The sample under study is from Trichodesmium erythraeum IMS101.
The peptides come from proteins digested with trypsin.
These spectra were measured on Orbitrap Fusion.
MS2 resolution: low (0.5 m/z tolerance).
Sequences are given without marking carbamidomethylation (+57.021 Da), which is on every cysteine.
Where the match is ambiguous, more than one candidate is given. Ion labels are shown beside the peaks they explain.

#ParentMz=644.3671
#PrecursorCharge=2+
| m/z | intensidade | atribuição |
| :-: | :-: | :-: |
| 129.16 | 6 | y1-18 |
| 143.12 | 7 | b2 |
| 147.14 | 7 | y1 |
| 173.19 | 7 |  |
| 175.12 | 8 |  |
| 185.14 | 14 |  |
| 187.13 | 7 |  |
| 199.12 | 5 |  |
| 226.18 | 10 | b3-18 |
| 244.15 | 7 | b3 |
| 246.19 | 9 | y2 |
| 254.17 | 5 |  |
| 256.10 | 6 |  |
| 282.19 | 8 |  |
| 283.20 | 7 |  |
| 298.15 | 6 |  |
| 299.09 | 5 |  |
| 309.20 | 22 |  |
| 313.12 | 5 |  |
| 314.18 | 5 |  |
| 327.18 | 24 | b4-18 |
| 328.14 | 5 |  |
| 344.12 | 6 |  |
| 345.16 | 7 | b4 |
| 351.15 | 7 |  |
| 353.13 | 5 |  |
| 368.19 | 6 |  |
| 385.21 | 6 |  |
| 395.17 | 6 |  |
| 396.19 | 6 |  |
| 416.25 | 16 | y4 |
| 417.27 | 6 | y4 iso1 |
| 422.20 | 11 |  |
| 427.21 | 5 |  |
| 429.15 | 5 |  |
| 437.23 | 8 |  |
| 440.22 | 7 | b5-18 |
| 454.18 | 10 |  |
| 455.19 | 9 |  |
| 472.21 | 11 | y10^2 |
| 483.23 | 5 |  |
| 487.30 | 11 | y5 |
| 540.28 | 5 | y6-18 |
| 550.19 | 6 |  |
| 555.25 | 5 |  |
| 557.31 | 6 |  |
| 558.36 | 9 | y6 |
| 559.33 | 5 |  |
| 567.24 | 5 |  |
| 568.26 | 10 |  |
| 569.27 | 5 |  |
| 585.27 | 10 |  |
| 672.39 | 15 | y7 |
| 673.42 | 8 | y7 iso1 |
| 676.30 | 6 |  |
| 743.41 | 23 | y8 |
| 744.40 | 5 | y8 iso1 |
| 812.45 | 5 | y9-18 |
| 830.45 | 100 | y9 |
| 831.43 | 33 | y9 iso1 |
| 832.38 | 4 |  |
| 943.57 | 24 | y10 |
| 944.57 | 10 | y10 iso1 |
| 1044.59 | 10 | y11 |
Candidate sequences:
1) AATTISANAAGIVK, probability 99%
Modifications: none
Error: +0.2 ppm
Cleavages seen: 11 of 13
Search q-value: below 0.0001
Protein: Allophycocyanin, beta subunit (Tery_3649, Q10YG1)
Protein's organism: Trichodesmium erythraeum
Precursor neutral mass: 1286.720 Da